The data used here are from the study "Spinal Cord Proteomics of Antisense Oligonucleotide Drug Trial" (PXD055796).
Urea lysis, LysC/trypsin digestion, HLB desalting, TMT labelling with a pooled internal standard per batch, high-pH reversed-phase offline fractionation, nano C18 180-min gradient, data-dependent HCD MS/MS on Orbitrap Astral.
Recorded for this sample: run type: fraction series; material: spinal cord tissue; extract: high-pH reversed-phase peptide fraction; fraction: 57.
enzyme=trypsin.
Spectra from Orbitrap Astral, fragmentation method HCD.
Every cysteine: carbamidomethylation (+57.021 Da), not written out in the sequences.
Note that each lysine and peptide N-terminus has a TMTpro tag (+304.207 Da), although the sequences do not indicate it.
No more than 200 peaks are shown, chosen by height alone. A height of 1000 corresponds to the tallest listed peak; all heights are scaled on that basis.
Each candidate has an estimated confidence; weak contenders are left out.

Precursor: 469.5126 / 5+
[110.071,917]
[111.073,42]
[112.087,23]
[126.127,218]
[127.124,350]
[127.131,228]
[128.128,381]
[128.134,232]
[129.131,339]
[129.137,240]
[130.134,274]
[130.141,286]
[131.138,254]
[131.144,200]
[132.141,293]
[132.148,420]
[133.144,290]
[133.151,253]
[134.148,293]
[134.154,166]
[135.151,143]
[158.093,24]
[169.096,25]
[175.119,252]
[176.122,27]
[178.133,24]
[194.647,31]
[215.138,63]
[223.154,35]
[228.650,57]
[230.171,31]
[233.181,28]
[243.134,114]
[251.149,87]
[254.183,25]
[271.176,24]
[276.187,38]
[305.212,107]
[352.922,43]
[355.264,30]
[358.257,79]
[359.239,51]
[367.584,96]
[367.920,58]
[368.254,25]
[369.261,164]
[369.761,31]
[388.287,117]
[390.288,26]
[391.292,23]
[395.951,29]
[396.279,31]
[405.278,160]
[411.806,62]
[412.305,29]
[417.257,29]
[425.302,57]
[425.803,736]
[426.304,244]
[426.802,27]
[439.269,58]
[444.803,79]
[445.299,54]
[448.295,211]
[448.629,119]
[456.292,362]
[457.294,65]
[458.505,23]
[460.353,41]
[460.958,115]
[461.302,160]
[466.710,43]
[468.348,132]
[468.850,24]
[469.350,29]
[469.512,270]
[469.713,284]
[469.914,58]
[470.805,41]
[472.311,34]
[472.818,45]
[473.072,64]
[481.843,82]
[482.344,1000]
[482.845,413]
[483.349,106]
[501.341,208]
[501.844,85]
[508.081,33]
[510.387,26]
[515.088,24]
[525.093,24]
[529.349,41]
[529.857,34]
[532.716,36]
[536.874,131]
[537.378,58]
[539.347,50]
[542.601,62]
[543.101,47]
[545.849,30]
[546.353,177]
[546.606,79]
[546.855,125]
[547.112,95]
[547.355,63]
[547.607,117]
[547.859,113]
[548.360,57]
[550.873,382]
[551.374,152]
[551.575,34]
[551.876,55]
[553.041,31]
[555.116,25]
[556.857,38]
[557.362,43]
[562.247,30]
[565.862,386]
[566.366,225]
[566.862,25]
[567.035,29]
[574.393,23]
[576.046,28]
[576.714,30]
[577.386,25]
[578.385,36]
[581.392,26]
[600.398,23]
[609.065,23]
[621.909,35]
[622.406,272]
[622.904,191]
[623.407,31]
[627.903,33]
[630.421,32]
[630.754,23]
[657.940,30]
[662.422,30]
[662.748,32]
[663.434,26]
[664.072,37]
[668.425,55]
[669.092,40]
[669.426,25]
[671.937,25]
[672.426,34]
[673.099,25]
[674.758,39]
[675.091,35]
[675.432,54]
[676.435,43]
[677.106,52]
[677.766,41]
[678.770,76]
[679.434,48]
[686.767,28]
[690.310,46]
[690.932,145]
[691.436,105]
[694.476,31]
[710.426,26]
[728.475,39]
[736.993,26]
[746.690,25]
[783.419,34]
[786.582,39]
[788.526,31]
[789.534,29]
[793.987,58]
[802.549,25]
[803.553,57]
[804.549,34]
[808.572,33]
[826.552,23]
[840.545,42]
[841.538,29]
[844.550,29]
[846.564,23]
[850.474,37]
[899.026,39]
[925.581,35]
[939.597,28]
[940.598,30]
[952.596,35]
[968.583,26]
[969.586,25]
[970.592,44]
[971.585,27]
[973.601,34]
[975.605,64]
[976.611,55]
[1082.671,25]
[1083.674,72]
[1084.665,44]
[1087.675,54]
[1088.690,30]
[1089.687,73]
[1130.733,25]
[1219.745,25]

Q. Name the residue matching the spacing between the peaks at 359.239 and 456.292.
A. The spacing of 97.053 matches proline (P), whose residue mass is 97.053.

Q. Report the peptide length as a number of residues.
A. It has 12 residues.

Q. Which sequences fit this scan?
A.
- KLIHLEIKPAIR: almost certain

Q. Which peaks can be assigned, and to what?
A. b3^2 (482.344) | immonium H (110.071) | b2^2 (425.803) | reporter ion (132.148) | b3^2 M+1 (482.845) | y7^2 (565.862) | b4^2 (550.873) | reporter ion (128.128) | y4 (456.292) | reporter ion (127.124) | reporter ion (129.131) | reporter ion (132.141) | reporter ion (134.148) | reporter ion (133.144) | reporter ion (130.141) | prec^5 M+1 (469.713) | reporter ion (130.134) | y8^2 (622.406) | prec^5 (469.512) | reporter ion (131.138) | reporter ion (133.151) | y1 (175.119) | b2^2 M+1 (426.304) | reporter ion (129.137) | reporter ion (128.134) | reporter ion (127.131) | y7^2 M+1 (566.366) | reporter ion (126.127) | b6^3 (448.295) | y6^2 (501.341) | reporter ion (131.144) | y8^2 M+1 (622.904) | reporter ion (134.154) | b1^2 (369.261) | b5^3 (405.278) | b4^2 M+1 (551.374) | y9^2 (690.932) | reporter ion (135.151) | b6^3 M+1 (448.629) | y9^3 (460.958) | internal LE (243.134) | cleaved tag (305.212) | b3^2 M+2 (483.349) | y9^2 M+1 (691.436) | b4^3 (367.584) | internal IH (251.149) | y6^2 M+1 (501.844) | y5^2 (444.803) | y4 M+1 (457.294) | internal LE-CO (215.138) | y4-NH3 (439.269) | prec^5 M+2 (469.914) | b4^3 M+1 (367.920) | y4^2 (228.650) | b4^2 M+2 (551.876) | internal EIK (675.432) | y3 (359.239) | internal EIK M+1 (676.435) | y7-H2O^2 M+1 (557.362) | immonium H M+1 (111.073) | b7^2 (728.475) | y7-H2O^2 (556.857) | internal IH-CO (223.154) | y8^2 M+2 (623.407) | b1^2 M+1 (369.761) | y1 M+1 (176.122) | b2^2 M+2 (426.802) | b4^3 M+2 (368.254) | b6^2 (671.937) | internal PA (169.096) | y2-NH3 (271.176) | y1-NH3 (158.093) | immonium R-NH3 (112.087)

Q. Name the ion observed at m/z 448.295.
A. That's b6^3 at m/z 448.295, in other words the first 6 residues (KLIHLE), charge 3+.

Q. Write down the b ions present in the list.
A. b1, b2, b3, b4, b5, b6 and b7.